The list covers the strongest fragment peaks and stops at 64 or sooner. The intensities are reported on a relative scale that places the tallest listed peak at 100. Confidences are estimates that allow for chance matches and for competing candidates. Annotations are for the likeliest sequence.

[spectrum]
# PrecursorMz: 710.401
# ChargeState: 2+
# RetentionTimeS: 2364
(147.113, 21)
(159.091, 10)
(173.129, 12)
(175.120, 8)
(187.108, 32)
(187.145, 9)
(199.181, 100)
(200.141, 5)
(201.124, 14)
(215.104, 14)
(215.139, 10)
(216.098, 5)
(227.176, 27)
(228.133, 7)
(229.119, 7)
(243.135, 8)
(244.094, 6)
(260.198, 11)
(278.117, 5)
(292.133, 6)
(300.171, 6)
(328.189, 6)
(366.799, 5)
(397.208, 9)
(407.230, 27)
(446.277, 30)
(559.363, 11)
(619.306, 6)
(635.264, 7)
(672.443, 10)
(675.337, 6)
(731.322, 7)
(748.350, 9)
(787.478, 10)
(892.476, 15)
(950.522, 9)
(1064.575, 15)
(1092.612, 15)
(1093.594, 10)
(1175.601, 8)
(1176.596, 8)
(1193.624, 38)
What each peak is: 147.113 y1+ +K; 260.198 y2+ +L; 446.277 y3+ +W; 559.363 y4+ +L; 672.443 y5+ +L; 787.478 y6+ +D; 950.522 y7+ +Y; 1064.575 y8+ +N; 1193.624 y9+ +E; 227.176 b2+ +II; 748.350 b6+; 1175.601 y9-H2O+; 1176.596 y9-NH3+; 731.322 b6-NH3+; 199.181 a2+; 201.124 DL-CO internal; 215.139 IE-CO internal; 216.098 EN-CO internal; 229.119 DL internal; 243.135 IE internal; 244.094 EN internal; 300.171 LW internal; 159.091 imm W
Sequence: IIENYDLLWLK
How sure: 0.99
PTMs: none
Formula: C69H106N14O18
Calculated mass: 1418.7810 Da
Matched intensity: 65%
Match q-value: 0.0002
Precursor neutral mass: 1418.787 Da
Residues whose order the peaks leave open: none

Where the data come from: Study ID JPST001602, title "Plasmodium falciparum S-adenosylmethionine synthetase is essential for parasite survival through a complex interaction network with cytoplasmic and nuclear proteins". The sample: organism: Plasmodium falciparum; strain: NF54; extract: streptavidin pull-down of biotinylated proteins; method: nanoLC-MS/MS Orbitrap Exploris 480 DDA positive mode. For digestion, trypsin was used. Precursor fragmentation: HCD.